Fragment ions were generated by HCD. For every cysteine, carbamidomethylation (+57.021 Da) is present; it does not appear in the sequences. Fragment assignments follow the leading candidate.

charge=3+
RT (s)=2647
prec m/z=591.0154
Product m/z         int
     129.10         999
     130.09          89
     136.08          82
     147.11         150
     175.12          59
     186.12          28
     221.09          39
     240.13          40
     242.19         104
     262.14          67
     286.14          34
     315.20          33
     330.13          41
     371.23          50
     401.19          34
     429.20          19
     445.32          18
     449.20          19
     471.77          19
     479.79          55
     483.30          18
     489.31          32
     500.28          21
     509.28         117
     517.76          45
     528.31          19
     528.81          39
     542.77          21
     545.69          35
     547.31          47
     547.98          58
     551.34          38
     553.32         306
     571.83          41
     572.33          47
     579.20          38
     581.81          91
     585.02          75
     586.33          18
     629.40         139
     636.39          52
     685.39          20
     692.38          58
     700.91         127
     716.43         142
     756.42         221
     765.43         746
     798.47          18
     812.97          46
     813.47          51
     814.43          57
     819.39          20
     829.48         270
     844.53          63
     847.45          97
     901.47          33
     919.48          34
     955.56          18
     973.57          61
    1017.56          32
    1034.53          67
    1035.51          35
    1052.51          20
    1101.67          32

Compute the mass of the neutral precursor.
The m/z less the proton mass (1.00728), all multiplied by 3, is 1770.024 Da.

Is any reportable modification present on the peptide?
No, none to report.

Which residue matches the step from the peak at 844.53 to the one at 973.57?
Peak-to-peak difference 129.04; matches glutamate (E), residue mass 129.04.

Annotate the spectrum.
147.11 y1, 445.32 y4, 629.40 y6, 315.20 y6++, 716.43 y7, 844.53 y8, 973.57 y9, 1101.67 y10, 551.34 y10++, 636.39 y12++, 700.91 y13++, 765.43 y14++, 829.48 y15++, 553.32 y15+++, 242.19 b2, 371.23 b3, 798.47 b7, 528.31 b9++, 571.83 b10++, 812.97 b15++, 129.10 y1-H2O, 130.09 y1-NH3, 955.56 y9-H2O, 756.42 y14-H2O++, 585.02 precursor-H2O+++, 186.12 int. GK, 330.13 int. EEA, 429.20 int. EEAV, 483.30 int. PSLGK, 572.33 b10++ isotope, 813.47 b15++ isotope

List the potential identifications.
#1 IKEEAVKEKSPSLGKK [0.99]